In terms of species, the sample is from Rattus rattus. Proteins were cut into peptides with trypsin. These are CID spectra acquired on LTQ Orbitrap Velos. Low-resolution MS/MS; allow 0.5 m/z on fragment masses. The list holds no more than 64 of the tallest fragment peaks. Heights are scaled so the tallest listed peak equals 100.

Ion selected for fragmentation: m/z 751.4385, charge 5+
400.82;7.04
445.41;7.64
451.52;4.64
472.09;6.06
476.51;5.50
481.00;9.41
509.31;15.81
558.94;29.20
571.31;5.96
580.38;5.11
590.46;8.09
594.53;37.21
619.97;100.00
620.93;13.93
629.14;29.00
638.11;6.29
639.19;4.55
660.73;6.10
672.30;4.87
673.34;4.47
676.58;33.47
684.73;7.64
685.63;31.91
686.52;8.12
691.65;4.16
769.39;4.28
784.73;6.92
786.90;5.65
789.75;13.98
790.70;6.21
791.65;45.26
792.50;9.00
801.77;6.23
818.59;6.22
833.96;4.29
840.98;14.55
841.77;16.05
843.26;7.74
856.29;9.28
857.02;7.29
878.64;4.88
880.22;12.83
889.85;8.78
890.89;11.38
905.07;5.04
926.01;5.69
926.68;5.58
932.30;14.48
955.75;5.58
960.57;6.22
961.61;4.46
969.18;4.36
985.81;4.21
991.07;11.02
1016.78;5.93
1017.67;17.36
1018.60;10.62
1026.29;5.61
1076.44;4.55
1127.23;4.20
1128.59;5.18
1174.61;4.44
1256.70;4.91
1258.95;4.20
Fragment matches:
619.97: y5^2
791.65: y8^2
594.53: b10^2
676.58: y6^2
685.63: b4-H2O or b12-H2O^2
558.94: b9^2
1017.67: b8
509.31: b8^2
840.98: y9^2
932.30: y21^3
789.75: y16^3
880.22: y19^3
890.89: y10^2
1018.60: b8 M+1
481.00: b7^2
856.29: y18^3
590.46: b3
960.57: b7
818.59: b5
580.38: y2
1256.70: b11-H2O
451.52: y1
961.61: b7 M+1
1127.23: y15^2
Likeliest peptide: (+304.21)-TALLDAAGVASLLTTAEAVVTEIPK(+304.21)EEK(+304.21) (confidence 99%)
Modified residues: an iTRAQ 8-plex tag on the N-terminus, an iTRAQ 8-plex tag on K25 and an iTRAQ 8-plex tag on K28 | Backbone bonds with an ion: 15 of 27 | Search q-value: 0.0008 | Source protein: 60 kDa heat shock protein, mitochondrial (Hspd1, P63039) | Position in protein: 527-554 | Precursor neutral mass: 3752.156 Da